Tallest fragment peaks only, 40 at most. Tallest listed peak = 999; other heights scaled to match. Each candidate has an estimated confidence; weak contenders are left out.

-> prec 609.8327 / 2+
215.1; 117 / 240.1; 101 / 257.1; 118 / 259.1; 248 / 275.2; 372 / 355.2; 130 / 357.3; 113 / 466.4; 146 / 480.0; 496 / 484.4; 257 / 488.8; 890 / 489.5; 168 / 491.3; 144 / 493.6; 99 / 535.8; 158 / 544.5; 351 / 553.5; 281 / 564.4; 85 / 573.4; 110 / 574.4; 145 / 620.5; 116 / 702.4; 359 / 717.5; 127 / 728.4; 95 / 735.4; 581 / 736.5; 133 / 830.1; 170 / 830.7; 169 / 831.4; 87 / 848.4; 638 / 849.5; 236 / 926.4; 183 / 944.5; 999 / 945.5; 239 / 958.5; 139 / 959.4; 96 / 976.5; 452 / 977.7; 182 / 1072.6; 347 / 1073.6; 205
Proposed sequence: IEKLN[+0.9840]ETDKK
Confidence: 0.95
Competing matches: -
Mods: deamidation on N5
Chemical formula: C52H91N13O20
Theoretical neutral mass: 1217.6503 Da
Precursor mass error: +0.4 ppm
Intensity explained: 74%
Cleavages seen: 7 of 9
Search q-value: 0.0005
Measured neutral mass: 1217.651 Da
What each peak is:
215.1 a2
257.1 y2-18
275.2 y2
466.4 b4-18
480.0 y8-18^2
484.4 b4
488.8 y8^2
491.3 y4
553.5 y9^2
728.4 b6
735.4 y6
736.5 y6 M+1
831.4 y7-17
848.4 y7
849.5 y7 M+1
926.4 b8-18
944.5 b8
945.5 b8 M+1
958.5 y8-18
959.4 y8-18 M+1
976.5 y8
977.7 y8 M+1
1072.6 b9
1073.6 b9 M+1

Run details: This sample is of Bacillus subtilis subsp. subtilis str. 168 origin. Sample conditions: strain: 168; material: cells; medium: LB; extract: anti-FLAG affinity pull-down, in-gel tryptic digest. Protein cleavage by trypsin. The instrument was Q Exactive Plus. Fragment tolerance: 0.5 m/z.